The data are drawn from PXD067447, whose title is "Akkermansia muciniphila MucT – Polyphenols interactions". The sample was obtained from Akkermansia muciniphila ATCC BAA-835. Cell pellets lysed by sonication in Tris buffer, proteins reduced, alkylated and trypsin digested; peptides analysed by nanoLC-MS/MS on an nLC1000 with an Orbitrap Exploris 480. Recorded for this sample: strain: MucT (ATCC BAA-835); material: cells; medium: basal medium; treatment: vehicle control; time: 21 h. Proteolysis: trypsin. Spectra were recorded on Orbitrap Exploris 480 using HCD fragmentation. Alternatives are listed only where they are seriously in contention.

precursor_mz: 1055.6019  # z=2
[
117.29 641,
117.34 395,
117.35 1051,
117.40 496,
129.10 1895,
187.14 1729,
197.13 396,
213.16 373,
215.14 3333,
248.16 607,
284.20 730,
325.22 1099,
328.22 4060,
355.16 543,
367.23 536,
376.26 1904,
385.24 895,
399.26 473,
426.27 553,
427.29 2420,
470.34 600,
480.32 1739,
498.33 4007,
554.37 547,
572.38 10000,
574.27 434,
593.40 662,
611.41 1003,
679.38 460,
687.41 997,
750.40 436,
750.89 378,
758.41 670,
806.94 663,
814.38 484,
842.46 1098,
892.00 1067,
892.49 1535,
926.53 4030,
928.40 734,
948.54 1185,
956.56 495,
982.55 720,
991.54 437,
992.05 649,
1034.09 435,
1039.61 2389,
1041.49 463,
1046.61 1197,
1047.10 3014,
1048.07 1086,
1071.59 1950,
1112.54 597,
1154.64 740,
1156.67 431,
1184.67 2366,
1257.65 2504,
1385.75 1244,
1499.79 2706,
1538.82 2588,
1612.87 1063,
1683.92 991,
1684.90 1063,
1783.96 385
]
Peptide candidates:
* TIIVAINKCDLPAADPVKTK | near certain
Molecular formula: C94H164N24O28S; Precursor mass error: +1.2 ppm; Intensity explained: 84%; Bond coverage: 15 of 19; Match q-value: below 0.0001; From protein: Translation initiation factor IF-2 (infB, B2UQQ3); Protein's organism: Akkermansia muciniphila
Fragment matches:
y5 572.38
b3 328.22
y9 926.53
b5 498.33
b2 215.14
prec-NH3++ 1047.10
y14 1499.79
b15 1538.82
y12 1257.65
b4 427.29
y10 1039.61
b11 1184.67
b10 1071.59
y3 376.26
y1-H2O 129.10
b5-H2O 480.32
a2 187.14
y17++ iso1 892.49
y13 1385.75
y18++ 948.54
int(PVK) 325.22
y16++ 842.46
y17++ 892.00
y15 1612.87
b6 611.41
y6 687.41
y16 1683.92
y11 1154.64
int(IVA) 284.20
b19++ 982.55
y15++ 806.94
b6-H2O 593.40
y2 248.16
a5 470.34
int(PVKT) 426.27
y5-H2O 554.37
int(PAAD) 355.16
b9 956.56
y14++ 750.40
a11 1156.67
b2-H2O 197.13
int(IV) 213.16